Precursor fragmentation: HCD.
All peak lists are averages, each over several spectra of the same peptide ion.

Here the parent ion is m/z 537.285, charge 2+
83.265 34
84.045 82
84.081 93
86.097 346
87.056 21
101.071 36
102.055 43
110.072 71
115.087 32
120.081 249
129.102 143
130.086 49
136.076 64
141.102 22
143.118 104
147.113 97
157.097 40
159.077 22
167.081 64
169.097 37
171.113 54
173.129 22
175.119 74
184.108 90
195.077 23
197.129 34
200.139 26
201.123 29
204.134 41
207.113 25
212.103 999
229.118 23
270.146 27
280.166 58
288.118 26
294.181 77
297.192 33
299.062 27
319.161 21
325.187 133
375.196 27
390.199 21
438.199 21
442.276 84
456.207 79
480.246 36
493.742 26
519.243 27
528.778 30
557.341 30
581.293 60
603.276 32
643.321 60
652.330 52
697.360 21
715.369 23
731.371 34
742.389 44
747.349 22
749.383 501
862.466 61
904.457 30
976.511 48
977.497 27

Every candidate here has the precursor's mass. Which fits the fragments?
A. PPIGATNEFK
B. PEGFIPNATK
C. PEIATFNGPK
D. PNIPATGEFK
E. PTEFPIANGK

D, which is PNIPATGEFK.

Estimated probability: 99%
Explained peaks: 84.045 [E-H2O immonium], 84.081 [K-NH3 immonium], 86.097 [L/I immonium], 87.056 [N immonium], 102.055 [E immonium], 120.081 [F immonium], 129.102 [y1-H2O], 130.086 [y1-NH3], 141.102 [internal-PA-CO], 147.113 [y1], 159.077 [internal-TG], 169.097 [internal-PA], 184.108 [a2], 195.077 [b2-NH3], 212.103 [b2], 270.146 [internal-PAT], 288.118 [internal-TGE], 294.181 [y2], 297.192 [a3], 325.187 [b3], 375.196 [y7²⁺], 456.207 [internal-PATGE], 480.246 [y4], 581.293 [y5], 603.276 [internal-PATGEF], 652.330 [y6], 731.371 [y7-H2O], 749.383 [y7], 862.466 [y8], 976.511 [y9], 977.497 [y9 iso1]